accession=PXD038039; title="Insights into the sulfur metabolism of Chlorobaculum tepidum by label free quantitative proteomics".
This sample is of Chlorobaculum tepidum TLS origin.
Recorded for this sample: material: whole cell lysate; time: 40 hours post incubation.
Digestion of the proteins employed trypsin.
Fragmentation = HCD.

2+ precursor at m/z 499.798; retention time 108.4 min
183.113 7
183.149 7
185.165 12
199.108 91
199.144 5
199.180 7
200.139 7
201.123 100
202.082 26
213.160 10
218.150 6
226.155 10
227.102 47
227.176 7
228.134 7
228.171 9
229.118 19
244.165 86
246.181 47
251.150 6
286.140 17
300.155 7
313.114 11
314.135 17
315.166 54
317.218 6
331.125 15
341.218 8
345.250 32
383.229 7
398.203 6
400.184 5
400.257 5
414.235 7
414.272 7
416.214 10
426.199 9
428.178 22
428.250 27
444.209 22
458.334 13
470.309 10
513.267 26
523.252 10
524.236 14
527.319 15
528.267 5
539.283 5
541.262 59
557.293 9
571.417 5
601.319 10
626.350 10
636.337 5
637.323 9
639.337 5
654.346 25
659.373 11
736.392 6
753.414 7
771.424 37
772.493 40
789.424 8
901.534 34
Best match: PESNLIVVK
Certainty: confident, 99%
PTMs: none
Molecular formula: C45H79N11O14
Theoretical neutral mass: 997.5808 Da
Share of listed intensity explained: 65%
Bonds covered: 7 of 8
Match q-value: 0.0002
Source protein: Large ribosomal subunit protein uL3 (rplC, Q8KAH2)
Precursor neutral mass: 997.581 Da
Termini: one end was not made by the enzyme
Assignments:
183.113 7 ?
183.149 7 ?
185.165 12 int. IV-CO
199.108 91 a2
199.144 5 int. VV
199.180 7 int. LI-CO
200.139 7 int. NL-CO
201.123 100 ?
202.082 26 int. SN
213.160 10 int. IV
218.150 6 ?
226.155 10 ?
227.102 47 b2
227.176 7 int. LI
228.134 7 int. NL
228.171 9 y2-H2O
229.118 19 ?
244.165 86 ?
246.181 47 y2
251.150 6 ?
286.140 17 a3
300.155 7 ?
313.114 11 int. ESN-H2O
314.135 17 b3
315.166 54 int. SNL
317.218 6 ?
331.125 15 int. ESN
341.218 8 int. NLI
345.250 32 y3
383.229 7 ?
398.203 6 ?
400.184 5 a4
400.257 5 ?
414.235 7 ?
414.272 7 ?
416.214 10 ?
426.199 9 ?
428.178 22 b4
428.250 27 int. SNLI
444.209 22 int. ESNL
458.334 13 y4
470.309 10 ?
513.267 26 a5
523.252 10 b5-H2O
524.236 14 b5-NH3
527.319 15 ?
528.267 5 ?
539.283 5 ?
541.262 59 b5
557.293 9 ?
571.417 5 y5
601.319 10 ?
626.350 10 a6
636.337 5 b6-H2O
637.323 9 b6-NH3
639.337 5 ?
654.346 25 b6
659.373 11 ?
736.392 6 b7-NH3
753.414 7 b7
771.424 37 ?
772.493 40 y7
789.424 8 ?
901.534 34 y8